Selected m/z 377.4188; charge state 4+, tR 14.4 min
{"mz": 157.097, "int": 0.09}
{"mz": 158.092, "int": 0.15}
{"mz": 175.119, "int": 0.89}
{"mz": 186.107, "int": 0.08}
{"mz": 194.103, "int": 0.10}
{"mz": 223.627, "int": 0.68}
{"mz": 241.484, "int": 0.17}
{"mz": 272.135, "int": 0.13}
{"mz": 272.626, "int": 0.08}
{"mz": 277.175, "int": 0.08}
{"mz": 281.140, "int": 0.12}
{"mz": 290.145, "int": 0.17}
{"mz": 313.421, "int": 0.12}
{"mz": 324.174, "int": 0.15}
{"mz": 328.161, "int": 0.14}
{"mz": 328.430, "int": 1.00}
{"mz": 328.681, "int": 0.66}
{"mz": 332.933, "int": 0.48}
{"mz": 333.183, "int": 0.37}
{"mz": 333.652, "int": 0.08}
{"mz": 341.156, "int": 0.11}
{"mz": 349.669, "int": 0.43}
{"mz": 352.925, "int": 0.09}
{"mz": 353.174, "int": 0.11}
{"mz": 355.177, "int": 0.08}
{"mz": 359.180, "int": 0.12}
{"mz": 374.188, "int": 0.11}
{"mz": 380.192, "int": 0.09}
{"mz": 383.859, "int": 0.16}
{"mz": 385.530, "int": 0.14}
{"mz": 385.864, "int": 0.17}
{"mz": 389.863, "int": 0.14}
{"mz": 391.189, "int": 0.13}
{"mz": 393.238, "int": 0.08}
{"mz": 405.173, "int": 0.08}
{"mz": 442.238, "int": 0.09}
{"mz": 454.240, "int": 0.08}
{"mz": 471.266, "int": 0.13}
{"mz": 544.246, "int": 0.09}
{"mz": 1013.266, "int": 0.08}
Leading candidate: [TMTpro]-S[Phospho]RT[Phospho]HDRDR
Conf.: 99%
Elemental formula: C47[13C]7H94N20[15N]2O24P2
Mass error: -0.1 ppm
Matched intensity: 39%
Bonds covered: 5 of 7
Protein: Peptidyl-prolyl cis-trans isomerase G (PPIG, Q13427)
Species: Homo sapiens
Precursor neutral mass: 1505.646 Da
Assignments: y1+ at 175.119; y2+ at 290.145; y3++ at 223.627; y4++ at 281.140; y5++ at 349.669; y1-NH3+ at 158.092; y2-H2O+ at 272.135; y4-NH3+ at 544.246; y4-NH3++ at 272.626; y5-NH3++ at 341.156; y6-H3PO4++ at 391.189; precursor-H3PO4++++ at 352.925; precursor-H3PO4++++ M+1 at 353.174

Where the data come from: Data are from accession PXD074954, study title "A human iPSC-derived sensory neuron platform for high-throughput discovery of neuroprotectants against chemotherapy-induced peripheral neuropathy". Material from Homo sapiens was analysed. Sample conditions: run type: fraction series; extract: Fe-NTA phosphopeptide enrichment; fraction: 17. The proteins underwent trypsin digestion. Instrument and fragmentation method: Orbitrap Ascend, HCD.